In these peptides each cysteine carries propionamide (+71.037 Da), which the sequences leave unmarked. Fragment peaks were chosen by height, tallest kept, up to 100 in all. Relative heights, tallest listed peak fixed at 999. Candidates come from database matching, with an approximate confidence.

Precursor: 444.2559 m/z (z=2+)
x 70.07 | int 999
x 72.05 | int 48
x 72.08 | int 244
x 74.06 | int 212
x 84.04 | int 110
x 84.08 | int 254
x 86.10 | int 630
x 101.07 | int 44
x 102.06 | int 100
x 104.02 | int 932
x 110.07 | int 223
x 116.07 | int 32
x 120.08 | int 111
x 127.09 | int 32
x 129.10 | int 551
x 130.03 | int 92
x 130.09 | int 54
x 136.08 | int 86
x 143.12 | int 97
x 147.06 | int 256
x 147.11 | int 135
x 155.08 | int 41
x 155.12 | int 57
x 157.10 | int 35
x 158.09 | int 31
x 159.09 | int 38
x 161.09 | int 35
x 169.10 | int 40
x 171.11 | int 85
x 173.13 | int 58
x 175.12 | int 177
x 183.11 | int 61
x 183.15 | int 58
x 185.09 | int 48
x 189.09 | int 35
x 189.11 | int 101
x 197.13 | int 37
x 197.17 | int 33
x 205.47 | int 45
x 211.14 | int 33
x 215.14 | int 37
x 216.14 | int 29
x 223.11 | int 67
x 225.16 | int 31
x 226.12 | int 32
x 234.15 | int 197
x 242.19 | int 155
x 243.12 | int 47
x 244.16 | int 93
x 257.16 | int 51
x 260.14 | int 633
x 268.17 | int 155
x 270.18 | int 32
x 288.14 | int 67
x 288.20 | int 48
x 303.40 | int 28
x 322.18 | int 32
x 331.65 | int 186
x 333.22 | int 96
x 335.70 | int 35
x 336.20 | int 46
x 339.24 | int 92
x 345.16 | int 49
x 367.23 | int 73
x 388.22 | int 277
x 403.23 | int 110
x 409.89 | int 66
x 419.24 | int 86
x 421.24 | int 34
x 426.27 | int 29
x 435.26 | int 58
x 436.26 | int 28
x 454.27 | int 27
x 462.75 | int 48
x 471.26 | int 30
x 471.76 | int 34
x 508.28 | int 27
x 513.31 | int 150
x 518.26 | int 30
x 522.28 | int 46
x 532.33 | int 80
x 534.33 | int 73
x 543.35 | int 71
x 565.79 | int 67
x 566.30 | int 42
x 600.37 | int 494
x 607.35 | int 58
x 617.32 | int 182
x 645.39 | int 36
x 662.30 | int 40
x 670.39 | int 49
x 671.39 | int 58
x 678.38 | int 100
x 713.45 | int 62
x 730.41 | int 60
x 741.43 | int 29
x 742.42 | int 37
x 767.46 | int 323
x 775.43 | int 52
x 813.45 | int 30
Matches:
1. CLGPLVSK, 99%
Mods: only the fixed ones
Calculated mass: 886.4946 Da
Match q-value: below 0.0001
Organism: Homo sapiens
Precursor neutral mass: 886.497 Da
Annotated peaks: imm. P = 70.07, imm. V = 72.08, imm. K-NH3 = 84.08, imm. L/I = 86.10, y1-H2O = 129.10, y1-NH3 = 130.09, a1 = 147.06, y1 = 147.11, y4-NH3^2+ = 215.14, y2-H2O = 216.14, y2 = 234.15, a2 = 260.14, int. LGP = 268.17, b2 = 288.14, y3 = 333.22, b3 = 345.16, int. GPLV = 367.23, y5 = 543.35, y6 = 600.37, y7 = 713.45

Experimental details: The sample analysed here came from Homo sapiens. The sample was digested using trypsin. Measured on Q Exactive HF (HCD).